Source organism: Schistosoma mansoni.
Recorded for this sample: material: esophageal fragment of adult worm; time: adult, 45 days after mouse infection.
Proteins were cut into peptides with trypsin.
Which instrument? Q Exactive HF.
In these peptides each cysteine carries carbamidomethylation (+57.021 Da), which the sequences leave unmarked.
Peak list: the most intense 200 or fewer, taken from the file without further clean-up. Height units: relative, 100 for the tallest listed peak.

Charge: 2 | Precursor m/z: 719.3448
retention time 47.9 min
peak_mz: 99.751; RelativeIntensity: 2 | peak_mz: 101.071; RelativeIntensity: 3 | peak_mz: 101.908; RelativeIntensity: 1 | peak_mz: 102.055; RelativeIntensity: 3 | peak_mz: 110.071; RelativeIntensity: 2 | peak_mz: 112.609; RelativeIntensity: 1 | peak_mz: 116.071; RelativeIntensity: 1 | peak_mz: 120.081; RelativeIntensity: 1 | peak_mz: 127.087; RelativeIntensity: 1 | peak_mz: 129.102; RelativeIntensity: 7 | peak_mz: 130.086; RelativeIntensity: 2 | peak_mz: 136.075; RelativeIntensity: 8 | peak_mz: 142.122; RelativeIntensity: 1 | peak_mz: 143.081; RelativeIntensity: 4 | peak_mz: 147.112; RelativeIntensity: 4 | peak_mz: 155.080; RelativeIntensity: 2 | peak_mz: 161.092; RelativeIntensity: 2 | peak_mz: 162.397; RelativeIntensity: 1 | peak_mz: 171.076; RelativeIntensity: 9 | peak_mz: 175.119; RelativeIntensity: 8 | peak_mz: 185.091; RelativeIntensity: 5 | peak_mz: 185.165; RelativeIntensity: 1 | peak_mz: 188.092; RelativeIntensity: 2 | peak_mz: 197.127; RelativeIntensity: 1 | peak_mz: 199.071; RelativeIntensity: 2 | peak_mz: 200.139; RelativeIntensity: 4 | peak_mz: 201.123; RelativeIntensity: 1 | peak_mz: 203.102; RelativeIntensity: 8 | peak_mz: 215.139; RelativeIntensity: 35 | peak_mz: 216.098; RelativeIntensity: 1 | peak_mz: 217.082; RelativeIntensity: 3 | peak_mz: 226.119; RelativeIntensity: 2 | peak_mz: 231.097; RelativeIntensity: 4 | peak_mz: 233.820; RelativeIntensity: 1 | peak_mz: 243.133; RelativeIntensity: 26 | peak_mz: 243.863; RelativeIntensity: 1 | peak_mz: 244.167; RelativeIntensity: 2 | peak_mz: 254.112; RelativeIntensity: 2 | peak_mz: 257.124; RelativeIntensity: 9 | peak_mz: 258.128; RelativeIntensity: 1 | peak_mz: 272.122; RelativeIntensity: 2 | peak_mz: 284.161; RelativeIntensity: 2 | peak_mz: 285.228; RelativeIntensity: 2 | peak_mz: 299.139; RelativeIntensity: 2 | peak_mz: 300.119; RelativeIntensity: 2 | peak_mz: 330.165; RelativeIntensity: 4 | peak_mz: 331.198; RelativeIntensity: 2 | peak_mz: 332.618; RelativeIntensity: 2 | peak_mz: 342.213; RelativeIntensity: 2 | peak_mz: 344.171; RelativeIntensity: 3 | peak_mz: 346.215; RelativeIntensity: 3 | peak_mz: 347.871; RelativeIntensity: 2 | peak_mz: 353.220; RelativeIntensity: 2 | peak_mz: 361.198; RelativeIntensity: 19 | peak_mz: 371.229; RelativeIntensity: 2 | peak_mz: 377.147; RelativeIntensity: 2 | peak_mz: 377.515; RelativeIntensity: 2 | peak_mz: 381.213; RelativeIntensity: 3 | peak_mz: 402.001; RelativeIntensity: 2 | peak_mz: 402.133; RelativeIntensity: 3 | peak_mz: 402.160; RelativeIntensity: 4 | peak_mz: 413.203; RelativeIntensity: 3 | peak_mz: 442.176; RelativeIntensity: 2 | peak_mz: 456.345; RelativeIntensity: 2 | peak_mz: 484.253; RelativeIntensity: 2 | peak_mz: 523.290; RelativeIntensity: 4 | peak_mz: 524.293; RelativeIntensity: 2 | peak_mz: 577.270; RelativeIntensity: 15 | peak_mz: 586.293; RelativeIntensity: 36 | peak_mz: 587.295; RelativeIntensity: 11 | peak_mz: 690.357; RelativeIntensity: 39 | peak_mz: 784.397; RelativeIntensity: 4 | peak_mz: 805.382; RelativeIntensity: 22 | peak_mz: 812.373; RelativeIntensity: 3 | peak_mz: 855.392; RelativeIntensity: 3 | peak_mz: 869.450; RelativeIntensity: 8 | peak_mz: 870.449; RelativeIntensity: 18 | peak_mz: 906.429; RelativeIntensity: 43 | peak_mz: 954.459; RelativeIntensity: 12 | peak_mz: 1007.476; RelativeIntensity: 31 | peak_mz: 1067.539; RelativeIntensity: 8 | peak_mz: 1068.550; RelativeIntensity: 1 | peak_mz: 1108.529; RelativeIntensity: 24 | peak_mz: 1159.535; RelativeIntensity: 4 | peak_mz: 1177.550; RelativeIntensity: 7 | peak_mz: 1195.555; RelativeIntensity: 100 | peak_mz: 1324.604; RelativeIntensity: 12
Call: IESTTTDLSEWR
Confidence in the match: 0.99
Molecular formula: C61H96N16O24; Precursor mass error: -2.3 ppm; Bonds covered: 10 of 11; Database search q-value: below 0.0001; Precursor neutral mass: 1436.675 Da; Order not shown by the fragments: S9-E10
Fragment matches:
imm E 102.055
y1 175.119
int. TT-H2O 185.091
int. ES-H2O 199.071
int. LS 201.123
int. TT 203.102
a2 215.139
int. ES 217.082
b2 243.133
b3 330.165
y2-NH3 344.171
y2 361.198
b4-H2O 413.203
y4 577.270
y5 690.357
y6 805.382
y7 906.429
y8 1007.476
y9 1108.529
y10-H2O 1177.550
y10 1195.555
y11 1324.604